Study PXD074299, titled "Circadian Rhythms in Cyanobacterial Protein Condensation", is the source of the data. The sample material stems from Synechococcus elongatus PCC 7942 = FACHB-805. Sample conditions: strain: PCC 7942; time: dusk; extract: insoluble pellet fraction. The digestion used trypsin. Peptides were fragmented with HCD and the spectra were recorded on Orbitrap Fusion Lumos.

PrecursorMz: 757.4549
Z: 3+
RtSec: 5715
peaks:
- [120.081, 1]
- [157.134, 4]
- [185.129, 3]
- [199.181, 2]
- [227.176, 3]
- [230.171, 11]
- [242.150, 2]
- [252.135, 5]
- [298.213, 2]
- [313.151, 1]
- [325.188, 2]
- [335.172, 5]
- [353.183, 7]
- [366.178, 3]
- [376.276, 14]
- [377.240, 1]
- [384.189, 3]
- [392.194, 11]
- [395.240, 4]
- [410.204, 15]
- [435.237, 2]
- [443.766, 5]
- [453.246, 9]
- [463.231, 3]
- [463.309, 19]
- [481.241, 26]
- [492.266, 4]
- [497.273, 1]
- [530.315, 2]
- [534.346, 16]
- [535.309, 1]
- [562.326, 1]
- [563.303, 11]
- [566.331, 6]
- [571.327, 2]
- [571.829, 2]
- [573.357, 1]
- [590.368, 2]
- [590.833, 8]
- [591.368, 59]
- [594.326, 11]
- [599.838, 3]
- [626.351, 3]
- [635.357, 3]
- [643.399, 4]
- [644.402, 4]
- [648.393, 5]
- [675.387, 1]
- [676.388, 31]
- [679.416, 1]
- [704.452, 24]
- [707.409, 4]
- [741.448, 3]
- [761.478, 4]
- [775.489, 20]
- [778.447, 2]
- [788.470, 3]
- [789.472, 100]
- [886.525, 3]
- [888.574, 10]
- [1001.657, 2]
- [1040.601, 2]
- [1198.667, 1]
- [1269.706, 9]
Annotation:
  376.276 y(1) +K(+229.16)
  463.309 y(2) +S
  534.346 y(3) +A
  591.368 y(4) +G
  704.452 y(5) +I
  775.489 y(6) +A
  888.574 y(7) +L
  1001.657 y(8) +I
  644.402 y(12)++
  741.448 y(14)++ +PP
  377.240 b(1) +(+229.16)-F
  492.266 b(2) +D
  563.303 b(3) +A
  676.388 b(4) +I
  789.472 b(5) +L
  886.525 b(6) +P
  1040.601 b(8) +PG
  1198.667 b(10) +TG
  1269.706 b(11) +A
  573.357 y(4)-H2O
  535.309 a(3)
  648.393 a(4)
  761.478 a(5)
  157.134 int AI-CO
  185.129 int AI
  199.181 int IL-CO
  227.176 int IL
  242.150 int GAI
  252.135 int PPG
  298.213 int AIL
  313.151 int PGTG
  353.183 int PPGT
  384.189 int PGTGA
  410.204 int PPGTG
  481.241 int PPGTGA
  497.273 int PGTGAI
  120.081 imm F
  230.171 intact tag
Top candidate: (+229.16)-FDAILPPGTGAILAIGASK(+229.16)
Conf.: near certain, 99%
Formula: C100[13C]8H178N22[15N]2O28
Calculated mass: 2269.3451 Da
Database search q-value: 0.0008
Observed mass: 2269.343 Da